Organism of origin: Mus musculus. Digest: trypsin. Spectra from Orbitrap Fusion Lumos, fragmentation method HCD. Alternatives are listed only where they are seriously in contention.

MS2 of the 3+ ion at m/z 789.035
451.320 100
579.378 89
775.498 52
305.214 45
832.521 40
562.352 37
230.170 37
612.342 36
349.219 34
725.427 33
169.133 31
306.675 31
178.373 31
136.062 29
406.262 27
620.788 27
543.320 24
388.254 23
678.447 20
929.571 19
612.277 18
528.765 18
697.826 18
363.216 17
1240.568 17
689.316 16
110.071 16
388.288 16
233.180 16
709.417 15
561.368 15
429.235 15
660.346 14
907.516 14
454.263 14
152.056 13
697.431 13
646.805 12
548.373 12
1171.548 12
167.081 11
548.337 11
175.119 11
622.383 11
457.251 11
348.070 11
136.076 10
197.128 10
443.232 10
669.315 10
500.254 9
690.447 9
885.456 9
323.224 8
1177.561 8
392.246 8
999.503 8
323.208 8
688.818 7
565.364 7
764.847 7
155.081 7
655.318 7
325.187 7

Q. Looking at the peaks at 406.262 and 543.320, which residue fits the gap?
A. A difference of 137.058 is observed; it matches histidine (H), residue mass 137.059.

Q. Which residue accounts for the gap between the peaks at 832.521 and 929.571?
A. Measured gap 97.050 versus residue mass 97.053: a match to proline (P).

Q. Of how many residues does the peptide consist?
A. The peptide has 15 residues.

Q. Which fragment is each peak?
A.
imm. H	110.07
internal-PG	155.08
internal-PV-CO	169.13
internal-PV	197.13
cleaved tag	305.21
b3-H3PO4++	306.68
internal-PVQ	325.19
b4-H3PO4++	363.22
y4++	388.25
b1	406.26
b5-H3PO4++	443.23
y1	451.32
b6-H3PO4++	500.25
b7-H3PO4++	528.77
b2	543.32
y2-H2O	561.37
y2-NH3	562.35
y2	579.38
b3-H3PO4	612.34
y3	678.45
b4-H3PO4	725.43
y4	775.50
y5	832.52
b5-H3PO4	885.46
y6	929.57
b6-H3PO4	999.50
b8-H3PO4	1171.55

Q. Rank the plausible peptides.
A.
- (+304.21)-THS(+79.97)LC(+57.02)NGDS(+79.97)PGPVQK(+304.21) (prob. 0.99)

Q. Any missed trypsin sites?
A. The peptide contains none.

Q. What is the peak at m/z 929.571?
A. Identity of m/z 929.571: y6 - the last 6 residues (PGPVQK), charge 1+.

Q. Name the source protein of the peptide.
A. Kazrin (Kazn, Q69ZS8), residues 348 to 362.

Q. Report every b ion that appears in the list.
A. b1 and b2.